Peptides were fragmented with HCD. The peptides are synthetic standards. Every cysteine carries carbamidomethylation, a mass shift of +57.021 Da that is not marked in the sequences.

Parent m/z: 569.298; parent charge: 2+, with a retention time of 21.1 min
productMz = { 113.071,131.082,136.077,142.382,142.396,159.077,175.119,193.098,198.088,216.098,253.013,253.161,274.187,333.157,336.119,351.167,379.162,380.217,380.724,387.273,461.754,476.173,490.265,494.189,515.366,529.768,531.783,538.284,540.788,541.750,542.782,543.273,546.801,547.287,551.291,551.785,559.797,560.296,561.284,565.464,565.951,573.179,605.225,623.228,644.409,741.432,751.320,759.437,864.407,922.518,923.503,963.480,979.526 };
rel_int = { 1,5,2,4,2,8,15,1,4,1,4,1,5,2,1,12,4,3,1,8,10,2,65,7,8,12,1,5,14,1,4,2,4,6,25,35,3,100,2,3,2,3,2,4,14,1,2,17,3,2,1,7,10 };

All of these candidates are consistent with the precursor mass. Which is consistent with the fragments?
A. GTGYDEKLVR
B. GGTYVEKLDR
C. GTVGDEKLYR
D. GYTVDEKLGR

Answer: A

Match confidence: very high
Peak labels: 560.296 -> parent-H2O(2+); 490.265 -> y8(2+); 759.437 -> y6; 175.119 -> y1; 644.409 -> y5; 540.788 -> y9(2+); 351.167 -> a4; 979.526 -> y8; 461.754 -> y7(2+); 515.366 -> y4; 159.077 -> b2; 387.273 -> y3; 963.480 -> b9; 494.189 -> b5; 131.082 -> a2; 274.187 -> y2; 198.088 -> b3-H2O; 379.162 -> b4; 623.228 -> b6; 864.407 -> b8; 380.217 -> y6(2+); 476.173 -> b5-H2O; 605.225 -> b6-H2O; 136.077 -> immonium Y; 751.320 -> b7; 216.098 -> b3; 741.432 -> y6-H2O; 531.783 -> y9-H2O(2+); 336.119 -> internal GYD